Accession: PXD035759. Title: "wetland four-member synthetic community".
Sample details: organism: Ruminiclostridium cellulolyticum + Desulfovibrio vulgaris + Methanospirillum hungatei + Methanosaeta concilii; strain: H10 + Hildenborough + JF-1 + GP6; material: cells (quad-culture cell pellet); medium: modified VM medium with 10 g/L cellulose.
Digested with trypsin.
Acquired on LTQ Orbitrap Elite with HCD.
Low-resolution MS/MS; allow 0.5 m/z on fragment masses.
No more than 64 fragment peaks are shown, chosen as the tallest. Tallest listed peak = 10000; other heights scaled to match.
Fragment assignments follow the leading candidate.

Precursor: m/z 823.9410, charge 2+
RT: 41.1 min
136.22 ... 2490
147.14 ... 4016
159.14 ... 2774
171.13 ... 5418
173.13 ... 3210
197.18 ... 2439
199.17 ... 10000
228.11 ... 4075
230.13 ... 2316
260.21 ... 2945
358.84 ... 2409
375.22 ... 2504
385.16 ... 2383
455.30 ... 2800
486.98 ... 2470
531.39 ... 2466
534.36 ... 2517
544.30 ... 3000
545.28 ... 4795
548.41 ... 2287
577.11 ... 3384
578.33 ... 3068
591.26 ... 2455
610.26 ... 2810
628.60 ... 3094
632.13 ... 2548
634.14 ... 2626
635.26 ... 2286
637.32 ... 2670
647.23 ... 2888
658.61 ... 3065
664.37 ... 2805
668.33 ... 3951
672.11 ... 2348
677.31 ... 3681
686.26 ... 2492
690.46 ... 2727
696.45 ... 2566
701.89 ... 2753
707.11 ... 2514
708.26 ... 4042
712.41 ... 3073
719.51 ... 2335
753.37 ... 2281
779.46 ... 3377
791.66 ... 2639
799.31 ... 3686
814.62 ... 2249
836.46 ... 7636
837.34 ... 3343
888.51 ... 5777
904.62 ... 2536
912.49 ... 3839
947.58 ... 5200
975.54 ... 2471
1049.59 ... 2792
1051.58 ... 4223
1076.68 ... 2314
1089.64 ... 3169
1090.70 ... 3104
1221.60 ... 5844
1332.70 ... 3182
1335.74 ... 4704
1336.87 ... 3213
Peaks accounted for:
199.17: b2
836.46: y8
1221.60: y12
171.13: a2
545.28: y5
1335.74: y13
147.14: y1
668.33: y13(2+)
779.46: y7
837.34: y8+i
1336.87: y13+i
712.41: b7
260.21: y2
455.30: a5
1049.59: y10
690.46: y6-18
375.22: y3
136.22: imm. Y
Candidates, best first:
  VVINGDNVGAYGLDIK: high
Modifications: none | Theoretical neutral mass: 1645.8675 Da | Precursor mass error: -0.1 ppm | Share of listed intensity explained: 36% | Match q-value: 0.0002 | Protein match: Radical SAM domain protein (Ccel_1045, B8I9E7) | Species: Ruminiclostridium cellulolyticum | Neutral mass: 1645.867 Da | Stretches of unproven order: G5-D6, A10-Y11, G12-L13